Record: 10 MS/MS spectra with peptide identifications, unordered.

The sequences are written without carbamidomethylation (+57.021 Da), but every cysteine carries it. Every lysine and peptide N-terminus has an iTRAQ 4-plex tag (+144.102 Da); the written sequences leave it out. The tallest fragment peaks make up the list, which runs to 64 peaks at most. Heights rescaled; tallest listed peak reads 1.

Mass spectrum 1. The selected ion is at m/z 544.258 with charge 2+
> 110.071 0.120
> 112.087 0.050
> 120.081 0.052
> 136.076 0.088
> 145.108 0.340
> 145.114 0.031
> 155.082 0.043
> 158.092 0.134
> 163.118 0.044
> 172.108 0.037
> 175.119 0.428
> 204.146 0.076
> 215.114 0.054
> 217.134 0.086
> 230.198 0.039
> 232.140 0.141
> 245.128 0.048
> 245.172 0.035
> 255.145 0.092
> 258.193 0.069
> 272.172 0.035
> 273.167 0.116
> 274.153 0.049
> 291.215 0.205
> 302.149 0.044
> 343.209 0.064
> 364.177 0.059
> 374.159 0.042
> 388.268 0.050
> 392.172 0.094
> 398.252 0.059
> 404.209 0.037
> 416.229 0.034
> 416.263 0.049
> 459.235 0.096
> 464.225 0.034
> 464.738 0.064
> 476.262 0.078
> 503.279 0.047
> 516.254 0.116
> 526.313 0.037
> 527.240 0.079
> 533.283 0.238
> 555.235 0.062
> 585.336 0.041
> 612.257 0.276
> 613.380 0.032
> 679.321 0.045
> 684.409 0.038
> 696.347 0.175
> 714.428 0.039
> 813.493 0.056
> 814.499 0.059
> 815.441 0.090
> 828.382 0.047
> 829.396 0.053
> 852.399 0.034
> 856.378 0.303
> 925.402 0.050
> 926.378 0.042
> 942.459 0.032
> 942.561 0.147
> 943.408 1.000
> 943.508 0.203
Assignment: SCYGPFGR, very high, 99%
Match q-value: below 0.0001
Species: Mus musculus
Precursor neutral mass: 1086.501 Da
Annotation:
- imm(R-NH3), 112.087
- imm(F), 120.081
- imm(Y), 136.076
- tag ion, 145.108
- GP internal, 155.082
- y1-NH3, 158.092
- y1, 175.119
- a1, 204.146
- y2-NH3, 215.114
- PF-CO internal, 217.134
- b1, 232.140
- PF internal, 245.128
- GPF internal, 302.149
- a2, 364.177
- b2-H2O, 374.159
- b2, 392.172
- y4-NH3, 459.235
- y4, 476.262
- y5-NH3, 516.254
- a3, 527.240
- y5, 533.283
- b3, 555.235
- b4, 612.257
- y6-NH3, 679.321
- y6, 696.347
- a6, 828.382
- b6, 856.378

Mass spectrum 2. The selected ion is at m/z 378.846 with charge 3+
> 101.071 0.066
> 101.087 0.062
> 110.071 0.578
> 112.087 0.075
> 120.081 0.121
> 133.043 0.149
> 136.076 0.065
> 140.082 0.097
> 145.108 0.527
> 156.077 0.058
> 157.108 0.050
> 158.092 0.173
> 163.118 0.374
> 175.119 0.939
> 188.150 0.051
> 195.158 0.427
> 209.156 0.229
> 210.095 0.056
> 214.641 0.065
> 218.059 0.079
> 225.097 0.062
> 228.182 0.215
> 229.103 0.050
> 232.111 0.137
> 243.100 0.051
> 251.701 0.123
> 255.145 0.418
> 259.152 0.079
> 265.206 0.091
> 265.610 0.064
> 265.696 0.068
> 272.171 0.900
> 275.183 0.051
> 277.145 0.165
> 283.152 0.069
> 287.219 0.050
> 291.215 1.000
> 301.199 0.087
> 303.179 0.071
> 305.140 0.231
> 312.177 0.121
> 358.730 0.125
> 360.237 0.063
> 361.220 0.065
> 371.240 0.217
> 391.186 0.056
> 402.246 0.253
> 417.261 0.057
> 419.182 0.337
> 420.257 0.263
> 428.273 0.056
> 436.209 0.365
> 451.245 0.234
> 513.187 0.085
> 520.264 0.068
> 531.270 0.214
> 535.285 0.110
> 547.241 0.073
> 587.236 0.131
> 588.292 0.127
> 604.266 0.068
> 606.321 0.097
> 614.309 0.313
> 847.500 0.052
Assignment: CNQGCVPR, very high, 99%
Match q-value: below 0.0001
Species: Mus musculus
Precursor neutral mass: 1133.516 Da
Annotation:
- imm(Q), 101.071
- imm(R-NH3), 112.087
- imm(C(cam)), 133.043
- tag ion, 145.108
- y1-H2O, 157.108
- y1-NH3, 158.092
- y1, 175.119
- y2-NH3, 255.145
- y2, 272.171
- a1, 277.145
- b1, 305.140
- y3, 371.240
- a2, 391.186
- b2, 419.182
- y4, 531.270
- b3, 547.241
- b4-NH3, 587.236
- y5, 588.292
- b4, 604.266

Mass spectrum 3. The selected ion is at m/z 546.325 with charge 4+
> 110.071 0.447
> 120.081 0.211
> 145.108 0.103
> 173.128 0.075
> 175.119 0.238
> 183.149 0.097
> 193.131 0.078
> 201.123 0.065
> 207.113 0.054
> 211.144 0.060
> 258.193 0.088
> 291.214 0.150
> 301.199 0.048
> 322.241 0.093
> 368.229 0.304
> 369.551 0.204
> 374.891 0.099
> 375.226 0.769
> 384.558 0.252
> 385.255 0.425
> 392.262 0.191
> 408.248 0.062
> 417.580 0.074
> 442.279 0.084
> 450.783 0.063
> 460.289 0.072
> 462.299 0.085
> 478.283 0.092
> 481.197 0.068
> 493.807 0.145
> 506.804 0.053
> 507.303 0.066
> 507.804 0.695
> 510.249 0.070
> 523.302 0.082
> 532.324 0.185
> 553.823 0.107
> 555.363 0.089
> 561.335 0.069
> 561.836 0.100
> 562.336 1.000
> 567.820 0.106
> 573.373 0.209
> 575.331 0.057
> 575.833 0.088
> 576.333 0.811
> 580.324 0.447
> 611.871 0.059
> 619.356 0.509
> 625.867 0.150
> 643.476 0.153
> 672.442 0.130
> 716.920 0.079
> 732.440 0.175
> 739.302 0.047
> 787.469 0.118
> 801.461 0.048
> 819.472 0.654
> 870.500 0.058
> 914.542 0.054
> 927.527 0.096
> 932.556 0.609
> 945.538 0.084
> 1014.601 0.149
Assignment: IIKPCNHVLSLSFPIR, very high, 99%
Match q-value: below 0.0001
Species: Mus musculus
Precursor neutral mass: 2181.271 Da
Annotation:
- imm(H), 110.071
- imm(F), 120.081
- tag ion, 145.108
- LS-CO internal, 173.128
- y1, 175.119
- PI-CO internal, 183.149
- y3^2+, 193.131
- LS internal, 201.123
- PI internal, 211.144
- b1, 258.193
- b3^2+, 322.241
- y3-NH3, 368.229
- b7^3+, 384.558
- y3, 385.255
- b8^3+, 417.580
- b5^2+, 450.783
- b6^2+, 507.804
- y4, 532.324
- b7-NH3^2+, 567.820
- b7^2+, 576.333
- y5, 619.356
- b8^2+, 625.867
- b3, 643.476
- b10-H2O^2+, 716.920
- y6, 732.440
- y7-H2O, 801.461
- y7, 819.472
- y8-H2O, 914.542
- y8, 932.556
- b6, 1014.601

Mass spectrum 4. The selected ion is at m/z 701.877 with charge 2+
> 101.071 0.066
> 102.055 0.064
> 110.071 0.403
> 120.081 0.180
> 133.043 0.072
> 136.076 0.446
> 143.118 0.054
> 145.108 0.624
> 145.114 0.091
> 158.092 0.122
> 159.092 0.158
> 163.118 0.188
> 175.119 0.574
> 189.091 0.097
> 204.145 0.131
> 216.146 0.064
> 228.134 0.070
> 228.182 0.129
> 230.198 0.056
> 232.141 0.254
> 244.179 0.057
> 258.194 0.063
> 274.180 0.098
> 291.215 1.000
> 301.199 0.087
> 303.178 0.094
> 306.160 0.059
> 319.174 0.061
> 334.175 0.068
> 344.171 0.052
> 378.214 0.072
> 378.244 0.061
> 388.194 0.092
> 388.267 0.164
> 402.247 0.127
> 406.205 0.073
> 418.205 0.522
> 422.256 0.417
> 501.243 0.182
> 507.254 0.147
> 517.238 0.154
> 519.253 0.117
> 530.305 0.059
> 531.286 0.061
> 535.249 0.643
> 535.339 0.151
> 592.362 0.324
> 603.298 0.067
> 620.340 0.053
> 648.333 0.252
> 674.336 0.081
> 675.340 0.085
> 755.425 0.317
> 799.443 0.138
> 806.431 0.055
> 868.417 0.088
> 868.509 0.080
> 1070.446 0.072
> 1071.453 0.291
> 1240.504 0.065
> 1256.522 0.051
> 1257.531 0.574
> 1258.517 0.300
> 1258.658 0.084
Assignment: SSSEIYGLMK, very high, 99%
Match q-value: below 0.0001
Species: Mus musculus
Precursor neutral mass: 1401.739 Da
Annotation:
- imm(E), 102.055
- imm(Y), 136.076
- tag ion, 145.108
- a1, 204.145
- b1, 232.141
- y1, 291.215
- b2, 319.174
- IYG internal, 334.175
- y5^2+, 378.214
- b3-H2O, 388.194
- b3, 406.205
- y2, 422.256
- a4, 507.254
- b4-H2O, 517.238
- b4, 535.249
- y3, 535.339
- y4, 592.362
- a5, 620.340
- b5, 648.333
- y5, 755.425
- b7, 868.417
- y6, 868.509

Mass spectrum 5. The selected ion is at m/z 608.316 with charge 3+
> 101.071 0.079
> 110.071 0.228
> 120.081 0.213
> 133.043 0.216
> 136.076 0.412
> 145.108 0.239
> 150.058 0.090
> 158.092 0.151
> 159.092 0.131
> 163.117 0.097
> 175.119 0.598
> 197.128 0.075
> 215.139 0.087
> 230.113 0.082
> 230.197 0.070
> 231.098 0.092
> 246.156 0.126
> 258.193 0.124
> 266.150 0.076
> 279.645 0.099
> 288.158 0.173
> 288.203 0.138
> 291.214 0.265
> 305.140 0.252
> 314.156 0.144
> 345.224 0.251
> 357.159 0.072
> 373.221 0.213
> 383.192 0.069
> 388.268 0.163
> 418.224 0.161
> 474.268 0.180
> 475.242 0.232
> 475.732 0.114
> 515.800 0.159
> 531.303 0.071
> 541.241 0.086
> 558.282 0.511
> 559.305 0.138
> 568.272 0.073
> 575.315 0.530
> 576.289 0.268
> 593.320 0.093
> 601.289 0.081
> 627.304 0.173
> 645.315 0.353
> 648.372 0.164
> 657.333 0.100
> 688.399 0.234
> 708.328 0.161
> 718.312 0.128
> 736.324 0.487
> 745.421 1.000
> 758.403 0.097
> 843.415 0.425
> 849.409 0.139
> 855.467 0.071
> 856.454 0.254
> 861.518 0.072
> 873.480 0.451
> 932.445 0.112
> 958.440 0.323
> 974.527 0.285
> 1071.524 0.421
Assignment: CLGTCLTQGLTEVAR, very high, 99%
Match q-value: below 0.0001
Species: Mus musculus
Precursor neutral mass: 1821.926 Da
Annotation:
- imm(Q), 101.071
- imm(C(cam)), 133.043
- tag ion, 145.108
- y1-NH3, 158.092
- y1, 175.119
- LT-H2O internal, 197.128
- LT internal, 215.139
- TQ internal, 230.113
- TE internal, 231.098
- y2, 246.156
- y5-NH3^2+, 279.645
- y5^2+, 288.158
- b1, 305.140
- y3, 345.224
- b2, 418.224
- y4, 474.268
- b3, 475.242
- b4-H2O, 558.282
- y5, 575.315
- b4, 576.289
- y6, 688.399
- a5, 708.328
- b5-H2O, 718.312
- b5, 736.324
- y7, 745.421
- b6, 849.409
- y8-H2O, 855.467
- y8-NH3, 856.454
- y8, 873.480
- b7-H2O, 932.445
- y9, 974.527

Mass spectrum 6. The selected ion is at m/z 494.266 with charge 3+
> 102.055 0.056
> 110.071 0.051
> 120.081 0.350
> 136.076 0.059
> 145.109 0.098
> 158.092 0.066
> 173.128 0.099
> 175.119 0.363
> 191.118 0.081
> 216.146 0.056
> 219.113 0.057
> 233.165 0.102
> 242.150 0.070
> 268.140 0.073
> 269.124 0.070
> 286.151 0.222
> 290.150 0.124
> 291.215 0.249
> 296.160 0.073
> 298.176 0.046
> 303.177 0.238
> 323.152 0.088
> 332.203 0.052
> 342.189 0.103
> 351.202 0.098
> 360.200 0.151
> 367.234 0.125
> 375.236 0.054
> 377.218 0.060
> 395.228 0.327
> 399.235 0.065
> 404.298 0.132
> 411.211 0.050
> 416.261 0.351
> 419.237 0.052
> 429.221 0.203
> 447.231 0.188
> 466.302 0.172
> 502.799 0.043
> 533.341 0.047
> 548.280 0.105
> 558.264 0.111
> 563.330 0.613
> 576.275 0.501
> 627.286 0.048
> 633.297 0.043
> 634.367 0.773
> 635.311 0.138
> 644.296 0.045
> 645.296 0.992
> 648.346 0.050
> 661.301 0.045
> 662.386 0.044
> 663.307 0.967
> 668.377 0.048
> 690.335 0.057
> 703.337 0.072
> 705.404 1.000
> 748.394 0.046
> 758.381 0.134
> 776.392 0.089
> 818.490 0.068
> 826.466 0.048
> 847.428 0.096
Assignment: AGSSESIAAFIQR, very high, 99%
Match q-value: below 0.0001
Species: Mus musculus
Precursor neutral mass: 1479.776 Da
Annotation:
- imm(E), 102.055
- imm(F), 120.081
- tag ion, 145.109
- y1-NH3, 158.092
- y1, 175.119
- AF-CO internal, 191.118
- b1, 216.146
- AF internal, 219.113
- IQ internal, 242.150
- y2-NH3, 286.151
- AAF internal, 290.150
- y2, 303.177
- a3, 332.203
- b3-H2O, 342.189
- b3, 360.200
- y3-NH3, 399.235
- y3, 416.261
- a4, 419.237
- b4-H2O, 429.221
- b4, 447.231
- a5, 548.280
- b5-H2O, 558.264
- y4, 563.330
- b5, 576.275
- y5, 634.367
- a6, 635.311
- b6-H2O, 645.296
- b6, 663.307
- y6, 705.404
- a7, 748.394
- b7-H2O, 758.381
- b7, 776.392
- y7, 818.490
- b8, 847.428

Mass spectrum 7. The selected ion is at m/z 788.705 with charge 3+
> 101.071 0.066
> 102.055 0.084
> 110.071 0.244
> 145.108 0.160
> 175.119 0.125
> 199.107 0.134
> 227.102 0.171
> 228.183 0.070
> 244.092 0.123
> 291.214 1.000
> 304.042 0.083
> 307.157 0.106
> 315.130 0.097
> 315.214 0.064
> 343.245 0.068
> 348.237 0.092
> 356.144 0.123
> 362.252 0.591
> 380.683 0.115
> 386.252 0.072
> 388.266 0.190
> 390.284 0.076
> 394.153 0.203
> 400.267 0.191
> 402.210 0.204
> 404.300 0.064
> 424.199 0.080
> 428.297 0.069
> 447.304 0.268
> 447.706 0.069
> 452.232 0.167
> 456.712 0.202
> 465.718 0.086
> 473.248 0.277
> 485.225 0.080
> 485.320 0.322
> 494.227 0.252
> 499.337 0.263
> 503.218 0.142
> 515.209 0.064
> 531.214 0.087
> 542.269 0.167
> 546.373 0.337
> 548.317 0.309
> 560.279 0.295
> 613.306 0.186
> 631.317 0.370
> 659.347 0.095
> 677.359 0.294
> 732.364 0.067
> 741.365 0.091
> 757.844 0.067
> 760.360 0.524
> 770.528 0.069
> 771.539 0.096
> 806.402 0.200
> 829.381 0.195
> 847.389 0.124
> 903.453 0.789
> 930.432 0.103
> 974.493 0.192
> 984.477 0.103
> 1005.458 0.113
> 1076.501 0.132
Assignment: AGEASAESTGAADGAAPEEGEAK, very high, 99%
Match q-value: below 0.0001
Species: Mus musculus
Precursor neutral mass: 2363.093 Da
Annotation:
- imm(E), 102.055
- tag ion, 145.108
- PE-CO internal, 199.107
- PE internal, 227.102
- ADG internal, 244.092
- y1, 291.214
- GAAD internal, 315.130
- PEE internal, 356.144
- y2, 362.252
- b3, 402.210
- y7^2+, 452.232
- b4, 473.248
- b5-H2O, 542.269
- y4, 548.317
- b5, 560.279
- b6-H2O, 613.306
- b6, 631.317
- y5-H2O, 659.347
- y5, 677.359
- a7, 732.364
- b7, 760.360
- y6, 806.402
- b8-H2O, 829.381
- b8, 847.389
- y7, 903.453
- b9-H2O, 930.432
- y8, 974.493
- b10, 1005.458
- b11, 1076.501

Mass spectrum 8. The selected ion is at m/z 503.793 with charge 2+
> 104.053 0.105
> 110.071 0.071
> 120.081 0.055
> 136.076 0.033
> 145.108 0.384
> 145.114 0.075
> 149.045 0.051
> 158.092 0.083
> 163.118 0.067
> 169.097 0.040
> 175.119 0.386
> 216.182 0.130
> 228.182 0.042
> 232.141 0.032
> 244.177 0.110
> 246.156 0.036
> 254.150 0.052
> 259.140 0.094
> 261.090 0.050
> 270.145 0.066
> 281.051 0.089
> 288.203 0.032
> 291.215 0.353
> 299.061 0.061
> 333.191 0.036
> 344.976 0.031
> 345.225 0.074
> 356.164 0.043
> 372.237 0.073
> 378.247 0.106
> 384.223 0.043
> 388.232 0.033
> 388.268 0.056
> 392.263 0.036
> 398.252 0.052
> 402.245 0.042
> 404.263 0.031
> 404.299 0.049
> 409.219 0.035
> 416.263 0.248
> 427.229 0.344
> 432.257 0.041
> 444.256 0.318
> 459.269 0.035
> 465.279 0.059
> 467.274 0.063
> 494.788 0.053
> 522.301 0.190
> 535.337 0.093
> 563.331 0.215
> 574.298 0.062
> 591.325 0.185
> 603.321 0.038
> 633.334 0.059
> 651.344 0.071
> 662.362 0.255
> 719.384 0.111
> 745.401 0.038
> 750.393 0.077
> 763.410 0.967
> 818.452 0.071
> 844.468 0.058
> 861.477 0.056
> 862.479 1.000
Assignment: VTAFPATR, very high, 99%
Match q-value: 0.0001
Species: Mus musculus
Precursor neutral mass: 1005.571 Da
Annotation:
- imm(F), 120.081
- tag ion, 145.108
- y1-NH3, 158.092
- PA internal, 169.097
- y1, 175.119
- a1, 216.182
- b1, 244.177
- y2-NH3, 259.140
- PAT internal, 270.145
- b2, 345.225
- a3, 388.268
- b3-H2O, 398.252
- b3, 416.263
- y4-NH3, 427.229
- y4, 444.256
- p-H2O^2+, 494.788
- a4, 535.337
- b4, 563.331
- y5-NH3, 574.298
- y5, 591.325
- y6, 662.362
- y7-H2O, 745.401
- y7, 763.410

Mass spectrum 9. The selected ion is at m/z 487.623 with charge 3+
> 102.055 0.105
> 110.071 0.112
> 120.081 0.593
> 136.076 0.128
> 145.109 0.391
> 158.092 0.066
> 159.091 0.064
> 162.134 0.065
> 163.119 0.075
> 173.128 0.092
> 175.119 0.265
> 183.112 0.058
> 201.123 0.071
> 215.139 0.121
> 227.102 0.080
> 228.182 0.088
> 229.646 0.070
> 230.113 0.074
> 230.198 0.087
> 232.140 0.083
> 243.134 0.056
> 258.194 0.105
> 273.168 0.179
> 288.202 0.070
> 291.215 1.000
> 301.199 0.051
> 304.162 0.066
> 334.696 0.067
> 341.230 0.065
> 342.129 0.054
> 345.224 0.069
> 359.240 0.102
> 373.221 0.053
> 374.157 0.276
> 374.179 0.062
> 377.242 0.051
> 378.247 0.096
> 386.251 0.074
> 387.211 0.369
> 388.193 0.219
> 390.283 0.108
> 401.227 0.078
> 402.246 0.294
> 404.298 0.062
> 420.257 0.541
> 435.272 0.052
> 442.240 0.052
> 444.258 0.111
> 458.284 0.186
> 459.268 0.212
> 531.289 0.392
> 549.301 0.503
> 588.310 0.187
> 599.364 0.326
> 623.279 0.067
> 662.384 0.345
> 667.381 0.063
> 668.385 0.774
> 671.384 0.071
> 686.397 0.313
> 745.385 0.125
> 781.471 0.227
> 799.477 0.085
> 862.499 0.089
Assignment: QNVLSLLEEK, very high, 99%
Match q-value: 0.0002
Species: Mus musculus
Precursor neutral mass: 1459.847 Da
Annotation:
- imm(E), 102.055
- tag ion, 145.109
- LS-CO internal, 173.128
- LS-H2O internal, 183.112
- LS internal, 201.123
- LE-CO internal, 215.139
- LE internal, 243.134
- b1, 273.168
- y1, 291.215
- b2, 387.211
- y2-H2O, 402.246
- y2, 420.257
- a3, 458.284
- y3-H2O, 531.289
- y3, 549.301
- b4, 599.364
- y4, 662.384
- b5-H2O, 668.385
- b5, 686.397
- b6-H2O, 781.471
- b6, 799.477
- y6, 862.499

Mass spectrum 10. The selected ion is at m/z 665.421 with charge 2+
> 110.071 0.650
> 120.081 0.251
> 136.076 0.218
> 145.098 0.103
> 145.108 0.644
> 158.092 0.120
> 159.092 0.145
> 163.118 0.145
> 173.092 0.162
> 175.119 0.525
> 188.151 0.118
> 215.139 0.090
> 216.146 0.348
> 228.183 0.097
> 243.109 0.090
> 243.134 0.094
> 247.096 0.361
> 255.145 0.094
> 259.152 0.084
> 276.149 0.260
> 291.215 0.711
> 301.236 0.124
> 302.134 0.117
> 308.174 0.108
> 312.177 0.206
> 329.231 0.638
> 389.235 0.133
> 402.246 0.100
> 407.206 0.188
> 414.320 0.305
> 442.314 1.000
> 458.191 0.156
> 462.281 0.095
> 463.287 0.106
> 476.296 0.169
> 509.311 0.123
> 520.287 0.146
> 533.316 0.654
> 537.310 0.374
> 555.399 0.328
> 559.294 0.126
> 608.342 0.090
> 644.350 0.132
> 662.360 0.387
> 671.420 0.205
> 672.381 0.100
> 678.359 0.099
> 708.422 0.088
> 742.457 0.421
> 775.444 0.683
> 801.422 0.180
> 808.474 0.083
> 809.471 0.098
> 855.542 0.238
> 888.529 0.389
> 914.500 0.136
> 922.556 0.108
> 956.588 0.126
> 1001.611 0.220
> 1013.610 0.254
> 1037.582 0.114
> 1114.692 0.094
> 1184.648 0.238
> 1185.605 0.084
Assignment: ALLILEGGQK, very high, 99%
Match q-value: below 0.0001
Species: Mus musculus
Precursor neutral mass: 1328.827 Da
Annotation:
- tag ion, 145.108
- a1, 188.151
- LE-CO internal, 215.139
- b1, 216.146
- GGQ internal, 243.109
- LE internal, 243.134
- y1, 291.215
- a2, 301.236
- b2, 329.231
- y2-NH3, 402.246
- a3, 414.320
- b3, 442.314
- y3, 476.296
- y4, 533.316
- b4, 555.399
- y5-H2O, 644.350
- y5, 662.360
- y6, 775.444
- y7, 888.529
- y8, 1001.611
- y9, 1114.692

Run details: Material from Mus musculus was analysed. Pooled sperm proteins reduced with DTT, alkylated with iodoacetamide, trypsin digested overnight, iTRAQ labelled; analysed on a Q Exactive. Sample details: material: sperm; itraq mix: Cmtm4 knockout and wild type. Digestion enzyme: trypsin. The peptides were measured on Q Exactive.